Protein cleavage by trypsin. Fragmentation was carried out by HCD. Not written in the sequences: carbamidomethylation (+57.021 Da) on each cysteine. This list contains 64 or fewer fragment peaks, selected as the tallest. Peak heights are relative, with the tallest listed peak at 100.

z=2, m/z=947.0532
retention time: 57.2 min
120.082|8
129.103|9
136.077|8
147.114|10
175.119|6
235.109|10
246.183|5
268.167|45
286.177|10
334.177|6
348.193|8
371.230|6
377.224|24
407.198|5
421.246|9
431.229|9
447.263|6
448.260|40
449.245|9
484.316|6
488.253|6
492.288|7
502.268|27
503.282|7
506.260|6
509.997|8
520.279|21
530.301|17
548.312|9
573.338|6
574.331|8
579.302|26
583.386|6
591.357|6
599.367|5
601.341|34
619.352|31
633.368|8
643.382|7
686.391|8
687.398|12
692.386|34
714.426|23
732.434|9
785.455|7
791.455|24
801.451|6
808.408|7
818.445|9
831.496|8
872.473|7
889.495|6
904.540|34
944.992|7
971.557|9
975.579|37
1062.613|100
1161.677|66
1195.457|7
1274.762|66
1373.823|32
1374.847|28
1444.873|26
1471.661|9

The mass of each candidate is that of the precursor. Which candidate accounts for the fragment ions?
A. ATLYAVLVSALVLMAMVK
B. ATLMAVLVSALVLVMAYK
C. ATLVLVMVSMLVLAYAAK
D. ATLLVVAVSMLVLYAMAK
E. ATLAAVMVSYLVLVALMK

Option A. The number of matched b and y ions is 20 for A, 3 for B, 2 for C, 3 for D and 2 for E.

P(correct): 0.99
Assignments: 129.103: y1-H2O | 136.077: imm(Y) | 147.114: y1 | 235.109: internal YA | 246.183: y2 | 268.167: b3-H2O | 286.177: b3 | 334.177: internal YAV | 348.193: internal LYA | 371.230: internal LVSA | 377.224: y3 | 421.246: a4 | 431.229: b4-H2O | 447.263: internal LYAV | 448.260: y4 | 449.245: b4 | 492.288: a5 | 502.268: b5-H2O | 520.279: b5 | 579.302: y5 | 591.357: a6 | 601.341: b6-H2O | 619.352: b6 | 692.386: y6 | 714.426: b7-H2O | 732.434: b7 | 791.455: y7 | 831.496: b8 | 904.540: y8 | 971.557: b10-H2O | 975.579: y9 | 1062.613: y10 | 1161.677: y11 | 1274.762: y12 | 1373.823: y13 | 1444.873: y14